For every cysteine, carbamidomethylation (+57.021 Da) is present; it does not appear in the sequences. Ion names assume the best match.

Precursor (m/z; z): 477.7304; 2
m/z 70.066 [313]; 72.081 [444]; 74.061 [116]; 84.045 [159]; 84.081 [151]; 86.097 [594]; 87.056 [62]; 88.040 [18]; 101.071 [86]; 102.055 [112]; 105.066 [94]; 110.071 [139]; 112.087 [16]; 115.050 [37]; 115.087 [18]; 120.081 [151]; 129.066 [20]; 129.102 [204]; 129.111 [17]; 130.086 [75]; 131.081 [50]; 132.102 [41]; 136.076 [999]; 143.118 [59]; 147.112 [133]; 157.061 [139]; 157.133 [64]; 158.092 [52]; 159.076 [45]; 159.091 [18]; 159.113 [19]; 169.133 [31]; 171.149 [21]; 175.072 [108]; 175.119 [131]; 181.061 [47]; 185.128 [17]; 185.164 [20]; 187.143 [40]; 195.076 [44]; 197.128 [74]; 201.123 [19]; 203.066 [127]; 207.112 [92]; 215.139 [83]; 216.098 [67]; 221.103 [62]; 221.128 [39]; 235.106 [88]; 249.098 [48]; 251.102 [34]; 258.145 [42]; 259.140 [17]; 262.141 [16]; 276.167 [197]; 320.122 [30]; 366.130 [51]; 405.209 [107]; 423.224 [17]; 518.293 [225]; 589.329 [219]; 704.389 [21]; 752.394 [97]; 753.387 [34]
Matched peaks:
175.119	y1 +R
276.167	y2 +T
405.209	y3 +E
518.293	y4 +I
589.329	y5 +A
752.394	y6 +Y
203.066	b2 +SD
366.130	b3 +Y
158.092	y1-NH3
259.140	y2-NH3
175.072	a2
157.133	internal AI-CO
185.128	internal AI
207.112	internal YA-CO
235.106	internal YA
74.061	T immonium
84.045	E-H2O immonium
86.097	L/I immonium
88.040	D immonium
102.055	E immonium
112.087	R-NH3 immonium
136.076	Y immonium
Rank 1: SDYAIETR
Chance of being right: 99%
PTMs: none; Explained intensity: 54%; Bond coverage: 6 of 7; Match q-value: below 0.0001; From protein: Cadherin-1 (cdh1, Q90Z37); Position in protein: 166-173; Observed mass: 953.446 Da; Residues whose order the peaks leave open: S1-D2

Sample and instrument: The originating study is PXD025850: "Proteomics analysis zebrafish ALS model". Sample from Danio rerio. The sample: material: whole larvae; time: 6 days post fertilization. The proteins underwent trypsin digestion. Recorded on Q Exactive.